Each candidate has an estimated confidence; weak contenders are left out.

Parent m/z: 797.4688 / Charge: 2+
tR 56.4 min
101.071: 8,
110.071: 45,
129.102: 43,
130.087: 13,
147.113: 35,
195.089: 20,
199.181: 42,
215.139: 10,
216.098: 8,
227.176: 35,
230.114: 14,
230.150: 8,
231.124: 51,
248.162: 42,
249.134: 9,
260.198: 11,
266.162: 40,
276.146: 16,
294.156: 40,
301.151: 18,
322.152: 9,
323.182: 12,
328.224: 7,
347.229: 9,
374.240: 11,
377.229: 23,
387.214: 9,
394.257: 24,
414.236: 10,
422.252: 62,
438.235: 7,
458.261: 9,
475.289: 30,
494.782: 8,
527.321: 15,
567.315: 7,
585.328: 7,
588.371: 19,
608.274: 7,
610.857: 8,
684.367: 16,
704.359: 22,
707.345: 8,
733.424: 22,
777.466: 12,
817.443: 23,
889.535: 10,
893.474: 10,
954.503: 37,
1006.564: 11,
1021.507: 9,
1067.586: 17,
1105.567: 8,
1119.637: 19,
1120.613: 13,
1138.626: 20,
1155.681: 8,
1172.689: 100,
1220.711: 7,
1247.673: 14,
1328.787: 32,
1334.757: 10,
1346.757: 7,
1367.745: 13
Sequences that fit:
#1 KHGVPSVSTILTNIK | secure, 99%
Modified residues: none
Intensity explained: 63%
Cleavages seen: 11 of 14
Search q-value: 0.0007
Residues whose order the peaks leave open: P5-V7, S8-T9
Annotation: 110.07 is immonium H | 129.10 is y1-18 | 130.09 is y1-17 | 147.11 is y1 | 195.09 is int. HG | 199.18 is int. IL-28 | 215.14 is int. TI | 216.10 is int. TN | 227.18 is int. IL | 249.13 is b2-17 | 260.20 is y2 | 266.16 is b2 | 294.16 is int. HGV | 323.18 is b3 | 328.22 is int. TIL | 374.24 is y3 | 394.26 is a4 | 422.25 is b4 | 438.24 is b9-18^2 | 458.26 is y4-17 | 475.29 is y4 | 494.78 is b10-18^2 | 585.33 is int. PSVSTI | 588.37 is y5 | 610.86 is b12^2 | 733.42 is y14^2 | 889.54 is y8 | 893.47 is b9 | 1006.56 is b10 | 1119.64 is b11 | 1155.68 is y11-17 | 1172.69 is y11 | 1220.71 is b12 | 1328.79 is y13 | 1334.76 is b13

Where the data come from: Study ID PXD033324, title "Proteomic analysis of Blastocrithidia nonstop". Sample conditions: organism: Blastocrithidia nonstop; strain: p57; material: cells; extract: tryptic peptides (FASP). Digest: trypsin. Fragmentation was carried out by HCD, with LTQ Orbitrap Elite as the instrument.